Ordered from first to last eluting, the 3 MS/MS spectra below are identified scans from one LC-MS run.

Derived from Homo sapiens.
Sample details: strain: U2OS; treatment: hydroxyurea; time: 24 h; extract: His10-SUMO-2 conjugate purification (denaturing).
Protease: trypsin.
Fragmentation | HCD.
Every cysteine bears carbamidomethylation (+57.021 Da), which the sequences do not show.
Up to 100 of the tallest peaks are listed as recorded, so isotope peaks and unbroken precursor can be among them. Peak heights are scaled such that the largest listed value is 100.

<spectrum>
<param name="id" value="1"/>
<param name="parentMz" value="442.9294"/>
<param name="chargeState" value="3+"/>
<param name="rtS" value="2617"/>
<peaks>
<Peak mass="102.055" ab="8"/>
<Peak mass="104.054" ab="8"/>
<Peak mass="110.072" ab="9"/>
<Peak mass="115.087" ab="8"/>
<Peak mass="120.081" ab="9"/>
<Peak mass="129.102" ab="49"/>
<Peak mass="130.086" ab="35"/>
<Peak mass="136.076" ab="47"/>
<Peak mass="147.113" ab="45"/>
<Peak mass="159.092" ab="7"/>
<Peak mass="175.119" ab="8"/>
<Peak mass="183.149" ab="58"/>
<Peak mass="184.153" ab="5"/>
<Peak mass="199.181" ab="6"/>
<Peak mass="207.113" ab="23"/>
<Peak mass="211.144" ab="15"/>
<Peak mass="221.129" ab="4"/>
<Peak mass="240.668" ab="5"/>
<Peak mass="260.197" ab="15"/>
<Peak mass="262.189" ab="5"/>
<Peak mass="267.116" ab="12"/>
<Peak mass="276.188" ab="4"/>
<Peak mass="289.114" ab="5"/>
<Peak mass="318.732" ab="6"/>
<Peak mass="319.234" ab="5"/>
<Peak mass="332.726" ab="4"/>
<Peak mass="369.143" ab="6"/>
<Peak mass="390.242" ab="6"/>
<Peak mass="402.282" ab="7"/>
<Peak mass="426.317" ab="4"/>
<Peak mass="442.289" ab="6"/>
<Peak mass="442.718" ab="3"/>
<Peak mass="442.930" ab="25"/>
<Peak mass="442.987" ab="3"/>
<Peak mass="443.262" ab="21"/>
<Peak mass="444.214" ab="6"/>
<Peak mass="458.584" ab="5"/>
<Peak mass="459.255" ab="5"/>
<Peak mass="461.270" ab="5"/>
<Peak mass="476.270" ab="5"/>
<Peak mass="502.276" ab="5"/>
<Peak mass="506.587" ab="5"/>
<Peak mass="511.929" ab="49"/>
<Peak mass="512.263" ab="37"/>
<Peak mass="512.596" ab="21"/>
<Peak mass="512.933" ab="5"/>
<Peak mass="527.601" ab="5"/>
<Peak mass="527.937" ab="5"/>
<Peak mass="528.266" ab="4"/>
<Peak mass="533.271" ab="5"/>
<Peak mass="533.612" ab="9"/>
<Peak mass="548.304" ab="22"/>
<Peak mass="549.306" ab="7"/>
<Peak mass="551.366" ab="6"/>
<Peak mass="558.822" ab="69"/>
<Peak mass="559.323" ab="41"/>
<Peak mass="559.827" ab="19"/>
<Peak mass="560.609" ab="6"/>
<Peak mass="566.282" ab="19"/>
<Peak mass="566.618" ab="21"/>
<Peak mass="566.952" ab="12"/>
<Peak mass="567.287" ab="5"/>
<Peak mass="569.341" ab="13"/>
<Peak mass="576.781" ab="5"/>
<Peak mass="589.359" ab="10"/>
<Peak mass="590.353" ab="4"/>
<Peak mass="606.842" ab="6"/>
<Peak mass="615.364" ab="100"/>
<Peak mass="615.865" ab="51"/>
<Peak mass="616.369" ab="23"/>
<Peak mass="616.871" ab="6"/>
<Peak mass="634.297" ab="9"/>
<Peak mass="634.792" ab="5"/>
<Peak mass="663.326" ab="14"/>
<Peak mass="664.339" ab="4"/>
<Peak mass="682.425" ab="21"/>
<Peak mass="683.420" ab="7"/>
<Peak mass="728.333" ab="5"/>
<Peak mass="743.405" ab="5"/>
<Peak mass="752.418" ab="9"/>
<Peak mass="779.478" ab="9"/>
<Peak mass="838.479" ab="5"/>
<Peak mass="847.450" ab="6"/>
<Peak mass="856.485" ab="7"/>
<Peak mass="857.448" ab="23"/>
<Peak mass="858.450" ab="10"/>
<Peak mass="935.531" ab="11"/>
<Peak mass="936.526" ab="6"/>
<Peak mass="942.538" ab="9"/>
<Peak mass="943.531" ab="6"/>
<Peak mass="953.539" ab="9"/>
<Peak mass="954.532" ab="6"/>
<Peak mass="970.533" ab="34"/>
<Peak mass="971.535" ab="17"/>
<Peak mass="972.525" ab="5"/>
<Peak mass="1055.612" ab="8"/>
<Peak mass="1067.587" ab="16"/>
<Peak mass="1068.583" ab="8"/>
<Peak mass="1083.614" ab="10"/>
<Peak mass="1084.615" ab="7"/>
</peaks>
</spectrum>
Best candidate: PLIRAIDSSNLK - 99%
Mods: none
Error: -0.2 ppm
Bonds covered: 11 of 11
Annotation:
mz,ion
129.102,y1-18
130.086,y1-17
147.113,y1
183.149,a2
184.153,a2 M+1
211.144,b2
240.668,b4^2
260.197,y2
276.188,b5^2
289.114,int SSN
332.726,b6^2
390.242,b7^2
442.930,prec^3
443.262,y4-18
461.270,y4
502.276,y9^2
548.304,y5
549.306,y5 M+1
551.366,b5
558.822,y10^2
559.323,y10^2 M+1
559.827,y10^2 M+2
615.364,y11^2
615.865,y11^2 M+1
616.369,y11^2 M+2
616.871,y11^2 M+3
663.326,y6
779.478,b7
847.450,y8
935.531,b9-18
936.526,b9-18 M+1
953.539,b9
1067.587,b10
1068.583,b10 M+1

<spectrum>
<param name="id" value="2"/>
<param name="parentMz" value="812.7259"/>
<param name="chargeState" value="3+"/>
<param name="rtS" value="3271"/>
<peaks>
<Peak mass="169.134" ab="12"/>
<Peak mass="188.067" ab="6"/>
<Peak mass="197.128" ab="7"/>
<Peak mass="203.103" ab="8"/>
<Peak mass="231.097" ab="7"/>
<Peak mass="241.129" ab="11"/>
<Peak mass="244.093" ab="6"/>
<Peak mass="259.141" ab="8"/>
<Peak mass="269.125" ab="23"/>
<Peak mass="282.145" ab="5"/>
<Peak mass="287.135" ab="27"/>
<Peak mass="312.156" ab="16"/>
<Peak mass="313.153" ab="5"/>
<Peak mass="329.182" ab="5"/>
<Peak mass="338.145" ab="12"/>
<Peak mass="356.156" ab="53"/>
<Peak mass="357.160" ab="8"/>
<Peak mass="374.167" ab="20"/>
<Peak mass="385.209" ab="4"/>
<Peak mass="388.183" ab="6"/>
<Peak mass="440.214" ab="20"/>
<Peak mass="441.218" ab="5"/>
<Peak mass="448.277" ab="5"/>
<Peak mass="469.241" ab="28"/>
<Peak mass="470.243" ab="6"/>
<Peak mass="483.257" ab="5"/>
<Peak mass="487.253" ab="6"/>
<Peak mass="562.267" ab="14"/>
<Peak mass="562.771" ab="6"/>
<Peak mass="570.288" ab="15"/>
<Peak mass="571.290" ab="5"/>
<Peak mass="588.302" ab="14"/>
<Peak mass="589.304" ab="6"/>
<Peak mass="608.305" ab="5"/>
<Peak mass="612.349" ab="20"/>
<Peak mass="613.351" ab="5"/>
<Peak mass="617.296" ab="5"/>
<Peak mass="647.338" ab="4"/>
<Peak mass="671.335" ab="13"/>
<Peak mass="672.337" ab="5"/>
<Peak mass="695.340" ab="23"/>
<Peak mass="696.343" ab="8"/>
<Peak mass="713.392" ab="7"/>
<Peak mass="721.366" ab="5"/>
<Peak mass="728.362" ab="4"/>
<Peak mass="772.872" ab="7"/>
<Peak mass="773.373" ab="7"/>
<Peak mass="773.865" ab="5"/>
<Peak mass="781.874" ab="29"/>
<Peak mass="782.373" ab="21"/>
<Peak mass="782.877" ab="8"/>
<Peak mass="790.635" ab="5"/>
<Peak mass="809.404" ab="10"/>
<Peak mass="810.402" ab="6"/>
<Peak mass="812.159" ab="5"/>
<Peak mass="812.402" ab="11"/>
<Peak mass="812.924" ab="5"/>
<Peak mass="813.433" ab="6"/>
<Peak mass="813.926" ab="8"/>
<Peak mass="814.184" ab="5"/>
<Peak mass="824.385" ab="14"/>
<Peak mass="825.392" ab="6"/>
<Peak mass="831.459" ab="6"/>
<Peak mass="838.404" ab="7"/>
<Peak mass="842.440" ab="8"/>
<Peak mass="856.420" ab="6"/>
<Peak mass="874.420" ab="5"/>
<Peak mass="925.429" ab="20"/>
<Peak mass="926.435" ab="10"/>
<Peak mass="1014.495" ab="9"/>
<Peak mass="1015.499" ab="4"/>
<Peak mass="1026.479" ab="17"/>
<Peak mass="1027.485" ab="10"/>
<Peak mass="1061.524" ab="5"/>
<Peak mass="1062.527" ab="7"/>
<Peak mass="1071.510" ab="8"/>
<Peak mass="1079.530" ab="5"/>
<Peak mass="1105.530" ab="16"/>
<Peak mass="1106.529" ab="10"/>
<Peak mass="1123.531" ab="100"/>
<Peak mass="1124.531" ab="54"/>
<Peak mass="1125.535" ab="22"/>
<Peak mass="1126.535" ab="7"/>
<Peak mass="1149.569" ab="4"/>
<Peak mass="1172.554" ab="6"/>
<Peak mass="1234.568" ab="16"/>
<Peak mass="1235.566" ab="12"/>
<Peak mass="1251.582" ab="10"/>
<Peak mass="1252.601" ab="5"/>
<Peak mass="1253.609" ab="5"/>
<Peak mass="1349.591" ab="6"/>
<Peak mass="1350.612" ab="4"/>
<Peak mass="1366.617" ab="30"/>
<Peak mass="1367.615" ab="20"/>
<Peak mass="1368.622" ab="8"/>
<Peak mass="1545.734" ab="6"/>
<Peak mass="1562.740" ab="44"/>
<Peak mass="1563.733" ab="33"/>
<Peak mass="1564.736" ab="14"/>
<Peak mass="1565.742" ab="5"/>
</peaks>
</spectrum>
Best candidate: (+43.01)-GSVSLTTGQPVDQPTTESCSTLK - 99%
Mods: carbamylation on the N-terminus
Error: +3.0 ppm
Bonds covered: 15 of 22
Annotation:
mz,ion
169.134,int PV-28
188.067,b2
197.128,int PV
203.103,int TT
231.097,int TE
244.093,int DQ
259.141,a3
269.125,b3-18
287.135,b3
312.156,int PVD
356.156,b4-18
357.160,b4-18 M+1
374.167,b4
388.183,int TTGQ
440.214,int QPVD
441.218,int QPVD M+1
448.277,y4
469.241,b5-18
470.243,b5-18 M+1
487.253,b5
562.267,y10^2
562.771,y10^2 M+1
570.288,b6-18
571.290,b6-18 M+1
588.302,b6
589.304,b6 M+1
608.305,y5
617.296,y11-18^2
671.335,b7-18
672.337,b7-18 M+1
695.340,y6
696.343,y6 M+1
728.362,b8-18
772.872,y14-18^2
773.373,y14-18^2 M+1
781.874,y14^2
782.373,y14^2 M+1
782.877,y14^2 M+2
824.385,y7
825.392,y7 M+1
856.420,b9-18
874.420,b9
925.429,y8
926.435,y8 M+1
1026.479,y9
1027.485,y9 M+1
1105.530,y10-18
1106.529,y10-18 M+1
1123.531,y10
1124.531,y10 M+1
1125.535,y10 M+2
1126.535,y10 M+3
1234.568,y11-17
1235.566,y11-17 M+1
1251.582,y11
1349.591,y12-17
1366.617,y12
1367.615,y12 M+1
1368.622,y12 M+2
1562.740,y14
1563.733,y14 M+1
1564.736,y14 M+2
1565.742,y14 M+3

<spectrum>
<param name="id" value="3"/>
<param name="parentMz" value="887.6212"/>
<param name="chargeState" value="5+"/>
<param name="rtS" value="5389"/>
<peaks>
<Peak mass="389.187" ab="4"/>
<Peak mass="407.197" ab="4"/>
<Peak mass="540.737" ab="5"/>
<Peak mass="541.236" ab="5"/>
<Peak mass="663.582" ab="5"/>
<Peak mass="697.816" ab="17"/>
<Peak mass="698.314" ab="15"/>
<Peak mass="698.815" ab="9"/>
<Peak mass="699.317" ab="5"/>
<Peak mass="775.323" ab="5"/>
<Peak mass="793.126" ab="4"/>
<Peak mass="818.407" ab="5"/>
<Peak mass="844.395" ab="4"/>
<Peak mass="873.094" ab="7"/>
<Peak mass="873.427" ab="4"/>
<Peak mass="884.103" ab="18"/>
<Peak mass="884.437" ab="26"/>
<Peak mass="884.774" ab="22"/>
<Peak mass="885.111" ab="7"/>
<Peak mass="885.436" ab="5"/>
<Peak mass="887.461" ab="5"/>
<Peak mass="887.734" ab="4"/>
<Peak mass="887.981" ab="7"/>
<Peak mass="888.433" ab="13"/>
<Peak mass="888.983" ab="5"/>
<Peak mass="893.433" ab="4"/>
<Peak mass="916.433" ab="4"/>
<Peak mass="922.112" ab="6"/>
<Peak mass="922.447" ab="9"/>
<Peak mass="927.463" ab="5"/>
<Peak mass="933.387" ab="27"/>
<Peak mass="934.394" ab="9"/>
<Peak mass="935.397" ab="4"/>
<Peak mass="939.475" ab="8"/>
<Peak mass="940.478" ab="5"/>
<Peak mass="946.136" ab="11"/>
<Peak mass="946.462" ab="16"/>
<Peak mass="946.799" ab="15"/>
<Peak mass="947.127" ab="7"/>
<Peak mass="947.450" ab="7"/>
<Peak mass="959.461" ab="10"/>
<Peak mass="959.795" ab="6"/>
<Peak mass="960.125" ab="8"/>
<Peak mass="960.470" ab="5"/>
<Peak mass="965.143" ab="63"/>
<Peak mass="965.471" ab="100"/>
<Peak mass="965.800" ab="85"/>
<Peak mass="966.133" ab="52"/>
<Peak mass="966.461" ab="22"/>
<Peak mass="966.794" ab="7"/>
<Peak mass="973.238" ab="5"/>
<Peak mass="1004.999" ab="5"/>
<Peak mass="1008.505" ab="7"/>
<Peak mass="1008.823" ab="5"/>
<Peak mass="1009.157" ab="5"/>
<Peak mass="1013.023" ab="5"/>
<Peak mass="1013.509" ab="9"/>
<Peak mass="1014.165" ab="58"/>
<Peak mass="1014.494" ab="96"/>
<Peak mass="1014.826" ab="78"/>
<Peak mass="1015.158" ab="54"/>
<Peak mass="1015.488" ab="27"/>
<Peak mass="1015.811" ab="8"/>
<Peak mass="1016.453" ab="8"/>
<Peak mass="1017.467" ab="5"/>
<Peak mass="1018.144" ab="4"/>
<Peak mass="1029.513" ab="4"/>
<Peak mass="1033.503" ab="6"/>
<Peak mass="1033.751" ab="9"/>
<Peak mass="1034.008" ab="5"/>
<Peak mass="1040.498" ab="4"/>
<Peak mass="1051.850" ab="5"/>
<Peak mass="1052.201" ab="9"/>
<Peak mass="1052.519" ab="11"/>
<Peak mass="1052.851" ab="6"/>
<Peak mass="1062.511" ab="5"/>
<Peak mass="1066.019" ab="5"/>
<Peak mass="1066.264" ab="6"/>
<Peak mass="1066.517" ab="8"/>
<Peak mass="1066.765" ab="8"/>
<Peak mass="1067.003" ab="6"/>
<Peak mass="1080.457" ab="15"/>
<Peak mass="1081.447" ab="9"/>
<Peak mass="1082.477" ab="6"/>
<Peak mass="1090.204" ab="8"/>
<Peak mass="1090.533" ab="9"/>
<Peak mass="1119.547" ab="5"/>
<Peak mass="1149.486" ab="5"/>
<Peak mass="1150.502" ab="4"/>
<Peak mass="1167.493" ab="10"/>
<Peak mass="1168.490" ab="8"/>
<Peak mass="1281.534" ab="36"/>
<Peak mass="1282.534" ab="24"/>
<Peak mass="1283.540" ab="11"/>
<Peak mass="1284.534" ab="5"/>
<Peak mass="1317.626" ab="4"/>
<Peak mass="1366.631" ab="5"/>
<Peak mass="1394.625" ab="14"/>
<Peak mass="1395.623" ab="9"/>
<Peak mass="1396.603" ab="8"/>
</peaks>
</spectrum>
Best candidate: (+42.01)-MMDQARSAFSNLFGGEPLSYTRFSLARQVDGDNSHVEMK - 90%
Mods: acetylation on the N-terminus
Error: +1.6 ppm
Bonds covered: 13 of 38
Annotation:
mz,ion
389.187,y3-18
407.197,y3
540.737,b9^2
541.236,b9^2 M+1
697.816,b12^2
698.314,b12^2 M+1
698.815,b12^2 M+2
699.317,b12^2 M+3
775.323,b6
844.395,y7
884.103,y23^3
884.437,y23^3 M+1
884.774,y23^3 M+2
885.111,y23^3 M+3
893.433,y16^2
933.387,b8
934.394,b8 M+1
935.397,b8 M+2
946.136,y25^3
946.462,y25^3 M+1
946.799,y25^3 M+2
947.127,y25^3 M+3
965.143,y26^3
965.471,y26^3 M+1
965.800,y26^3 M+2
966.133,y26^3 M+3
1014.165,y27^3
1014.494,y27^3 M+1
1014.826,y27^3 M+2
1015.158,y27^3 M+3
1016.453,y9
1051.850,y28^3
1080.457,b9
1149.486,b10-18
1167.493,b10
1168.490,b10 M+1
1281.534,b11
1282.534,b11 M+1
1283.540,b11 M+2
1284.534,b11 M+3
1366.631,a12
1394.625,b12
1395.623,b12 M+1